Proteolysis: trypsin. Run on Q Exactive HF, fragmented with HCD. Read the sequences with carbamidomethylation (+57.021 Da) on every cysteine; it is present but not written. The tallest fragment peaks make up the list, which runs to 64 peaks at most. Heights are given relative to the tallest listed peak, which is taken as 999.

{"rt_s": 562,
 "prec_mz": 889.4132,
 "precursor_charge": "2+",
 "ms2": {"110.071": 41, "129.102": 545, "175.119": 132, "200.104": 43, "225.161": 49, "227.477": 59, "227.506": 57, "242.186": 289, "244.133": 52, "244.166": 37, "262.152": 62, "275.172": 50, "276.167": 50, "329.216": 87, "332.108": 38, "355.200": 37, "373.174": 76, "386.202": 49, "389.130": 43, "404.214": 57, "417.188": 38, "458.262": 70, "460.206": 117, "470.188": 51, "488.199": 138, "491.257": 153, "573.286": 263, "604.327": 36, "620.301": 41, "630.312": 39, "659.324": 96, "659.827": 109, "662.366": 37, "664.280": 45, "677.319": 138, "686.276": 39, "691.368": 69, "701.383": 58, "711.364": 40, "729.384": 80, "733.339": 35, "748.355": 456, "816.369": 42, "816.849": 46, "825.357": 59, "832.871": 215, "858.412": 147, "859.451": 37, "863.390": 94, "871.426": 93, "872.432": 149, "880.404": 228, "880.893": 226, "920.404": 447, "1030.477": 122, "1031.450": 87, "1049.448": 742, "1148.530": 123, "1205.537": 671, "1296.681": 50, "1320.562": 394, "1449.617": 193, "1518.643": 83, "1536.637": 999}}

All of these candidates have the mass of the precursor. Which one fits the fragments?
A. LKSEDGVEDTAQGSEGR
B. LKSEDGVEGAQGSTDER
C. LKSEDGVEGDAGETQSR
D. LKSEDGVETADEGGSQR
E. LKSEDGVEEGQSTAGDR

C fits best. Matched b and y ions per candidate: 16 for A, 18 for B, 23 for C, 16 for D and 16 for E.

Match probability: 0.99
Fragment annotation: y15 at 1536.637, y10 at 1049.448, y12 at 1205.537, y7 at 748.355, y9 at 920.404, y13 at 1320.562, b2 at 242.186, b5 at 573.286, precursor-H2O++ at 880.404, precursor-NH3++ at 880.893, y16++ at 832.871, y14 at 1449.617, y4 at 491.257, b8 at 858.412, y6 at 677.319, y1 at 175.119, y11 at 1148.530, b10 at 1030.477, int(KSED) at 460.206, y8 at 863.390, b3 at 329.216, y10-H2O at 1031.450, y15-H2O at 1518.643, b7 at 729.384, b4 at 458.262, y2 at 262.152, a7 at 701.383, b2-NH3 at 225.161, int(SEDG) at 389.130, y5 at 620.301, b7-H2O at 711.364, b6 at 630.312, int(SED) at 332.108